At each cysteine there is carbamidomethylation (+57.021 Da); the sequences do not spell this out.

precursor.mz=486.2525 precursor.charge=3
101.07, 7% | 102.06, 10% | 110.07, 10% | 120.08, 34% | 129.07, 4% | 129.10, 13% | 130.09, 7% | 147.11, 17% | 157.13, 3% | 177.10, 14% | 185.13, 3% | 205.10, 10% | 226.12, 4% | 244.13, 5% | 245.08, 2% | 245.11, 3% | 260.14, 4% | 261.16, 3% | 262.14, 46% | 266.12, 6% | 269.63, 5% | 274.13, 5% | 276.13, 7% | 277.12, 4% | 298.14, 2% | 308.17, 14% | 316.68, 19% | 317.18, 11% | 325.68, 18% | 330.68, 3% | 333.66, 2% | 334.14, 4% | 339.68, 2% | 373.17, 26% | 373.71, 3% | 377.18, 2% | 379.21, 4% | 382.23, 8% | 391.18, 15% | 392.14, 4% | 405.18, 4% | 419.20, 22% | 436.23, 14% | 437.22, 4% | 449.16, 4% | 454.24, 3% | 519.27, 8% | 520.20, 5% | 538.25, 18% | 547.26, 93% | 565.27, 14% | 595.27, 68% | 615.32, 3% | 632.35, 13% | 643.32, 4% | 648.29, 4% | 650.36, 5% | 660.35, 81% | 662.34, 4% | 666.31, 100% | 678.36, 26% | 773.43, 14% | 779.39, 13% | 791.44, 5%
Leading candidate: EGLHQLLAGFEDK
How sure: almost certain
Molecular formula: C65H101N17O21
Calculated monoisotopic mass: 1455.7358 Da
Explained intensity: 84%
Backbone bonds with an ion: 7 of 12
Measured neutral mass: 1455.736 Da
Order not fixed by the main ion series: E1-Q5, F10-E11
Annotation:
101.07, 7% = imm(Q) | 102.06, 10% = a1 | 110.07, 10% = imm(H) | 120.08, 34% = imm(F) | 129.07, 4% = int. AG | 129.10, 13% = y1-18 | 130.09, 7% = y1-17 | 147.11, 17% = y1 | 157.13, 3% = int. LA-28 | 177.10, 14% = int. GF-28 | 185.13, 3% = int. LA | 205.10, 10% = int. GF | 226.12, 4% = unassigned | 244.13, 5% = y2-18 | 245.08, 2% = int. ED | 245.11, 3% = y2-17 | 260.14, 4% = unassigned | 261.16, 3% = unassigned | 262.14, 46% = y2 | 266.12, 6% = int. HQ | 269.63, 5% = y4^2+ | 274.13, 5% = b5-18^2+ | 276.13, 7% = int. AGF | 277.12, 4% = unassigned | 298.14, 2% = y5^2+ | 308.17, 14% = unassigned | 316.68, 19% = unassigned | 317.18, 11% = unassigned | 325.68, 18% = unassigned | 330.68, 3% = b6-18^2+ | 333.66, 2% = y6^2+ | 334.14, 4% = int. GFE | 339.68, 2% = b6^2+ | 373.17, 26% = y3-18 | 373.71, 3% = unassigned | 377.18, 2% = unassigned | 379.21, 4% = int. LHQ | 382.23, 8% = unassigned | 391.18, 15% = unassigned | 392.14, 4% = int. FED | 405.18, 4% = int. AGFE | 419.20, 22% = b4-18 | 436.23, 14% = int. GLHQ | 437.22, 4% = unassigned | 449.16, 4% = int. GFED | 454.24, 3% = unassigned | 519.27, 8% = unassigned | 520.20, 5% = unassigned | 538.25, 18% = y4 | 547.26, 93% = b5-18 | 565.27, 14% = b5 | 595.27, 68% = y5 | 615.32, 3% = unassigned | 632.35, 13% = unassigned | 643.32, 4% = unassigned | 648.29, 4% = y6-18 | 650.36, 5% = a6 | 660.35, 81% = b6-18 | 662.34, 4% = unassigned | 666.31, 100% = y6 | 678.36, 26% = b6 | 773.43, 14% = b7-18 | 779.39, 13% = y7 | 791.44, 5% = b7

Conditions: Sampled organism(s): Homo sapiens. Recorded for this sample: run type: fraction series; strain: Hep3B; material: cells; health: hepatocellular carcinoma; method: Q Exactive, data-dependent LC-MS/MS; fraction: fraction 8. Fragmentation used: HCD.